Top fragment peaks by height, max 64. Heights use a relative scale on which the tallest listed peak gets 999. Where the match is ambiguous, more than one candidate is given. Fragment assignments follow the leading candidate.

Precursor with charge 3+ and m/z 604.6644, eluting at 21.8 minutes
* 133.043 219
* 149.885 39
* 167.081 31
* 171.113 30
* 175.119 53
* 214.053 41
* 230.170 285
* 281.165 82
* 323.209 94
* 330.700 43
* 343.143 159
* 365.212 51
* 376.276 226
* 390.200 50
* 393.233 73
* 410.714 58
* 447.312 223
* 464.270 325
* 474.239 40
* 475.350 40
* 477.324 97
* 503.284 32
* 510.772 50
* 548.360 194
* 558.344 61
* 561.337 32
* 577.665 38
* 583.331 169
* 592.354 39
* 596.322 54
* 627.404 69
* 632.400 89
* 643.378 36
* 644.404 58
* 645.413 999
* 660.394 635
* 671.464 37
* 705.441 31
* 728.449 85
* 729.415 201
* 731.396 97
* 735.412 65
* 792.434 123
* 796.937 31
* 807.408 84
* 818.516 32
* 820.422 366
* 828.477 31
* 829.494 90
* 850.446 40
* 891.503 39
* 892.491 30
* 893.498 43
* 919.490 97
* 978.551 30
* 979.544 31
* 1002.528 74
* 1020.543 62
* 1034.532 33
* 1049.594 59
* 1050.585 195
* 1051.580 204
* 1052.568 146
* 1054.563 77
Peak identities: 376.276 y1, 447.312 y2, 548.360 y3, 645.413 y4, 323.209 y4²⁺, 893.498 y6, 393.233 b1, 464.270 b2, 660.394 b4, 820.422 b5, 919.490 b6, 1020.543 b7, 627.404 y4-H2O, 728.449 y5-CH4SO, 829.494 y6-CH4SO, 1002.528 b7-H2O, 632.400 a4, 583.331 parent-CH4SO³⁺, 133.043 C(cam) immonium, 230.170 intact tag
Matches:
- [TMT6plex]-YAPVC[Carbamidomethyl]VTM[Oxidation]PTAK[TMT6plex] 99%
Formula: C75[13C]8H136N16[15N]2O22S2; Theoretical neutral mass: 1810.9727 Da; Mass error: -0.7 ppm; Share of listed intensity explained: 61%; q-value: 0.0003; Taxon: Arabidopsis thaliana; Observed mass: 1810.971 Da; Order not fixed by the main ion series: P3-V4

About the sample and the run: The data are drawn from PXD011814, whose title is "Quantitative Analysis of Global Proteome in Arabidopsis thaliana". The material is from Arabidopsis thaliana. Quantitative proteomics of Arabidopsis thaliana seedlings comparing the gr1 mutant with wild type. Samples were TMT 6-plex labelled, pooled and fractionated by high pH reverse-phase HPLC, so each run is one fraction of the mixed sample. The enzyme used for digestion was trypsin. Acquisition details: instrument Q Exactive, fragmentation HCD.